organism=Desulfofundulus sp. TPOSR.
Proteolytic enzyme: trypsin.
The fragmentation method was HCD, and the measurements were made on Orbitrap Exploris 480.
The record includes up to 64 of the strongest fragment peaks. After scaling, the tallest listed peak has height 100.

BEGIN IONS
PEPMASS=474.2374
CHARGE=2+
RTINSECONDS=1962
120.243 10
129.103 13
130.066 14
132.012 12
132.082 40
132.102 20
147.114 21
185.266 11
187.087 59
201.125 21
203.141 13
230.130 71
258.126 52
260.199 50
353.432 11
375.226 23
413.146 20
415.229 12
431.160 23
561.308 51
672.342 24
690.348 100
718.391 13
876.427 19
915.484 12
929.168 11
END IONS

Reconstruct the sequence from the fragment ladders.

The uncharged mass of the precursor at m/z 474.2374 (2+) is 946.460 Da.

y fragments, read from the C-terminus, starting with one water and one proton (19.018):
y1 147.114: +128.096 = K
y2 260.199: +113.085 = L/I
y3 375.226: +115.027 = D
y4 561.308: +186.082 = W
y5 690.348: +129.040 = E
y6 876.427: +186.079 = W
From the last y ion to the whole peptide (MH+): 71.04 = A

Matched to AWEWDLK, 946.455 Da calc. These steps cannot tell L from I.

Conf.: near certain
Peak identities: 147.114 = y1, 260.199 = y2, 375.226 = y3, 561.308 = y4, 690.348 = y5, 876.427 = y6, 258.126 = b2, 129.103 = y1-H2O, 672.342 = y5-H2O, 230.130 = a2, 413.146 = int. EWD-H2O, 431.160 = int. EWD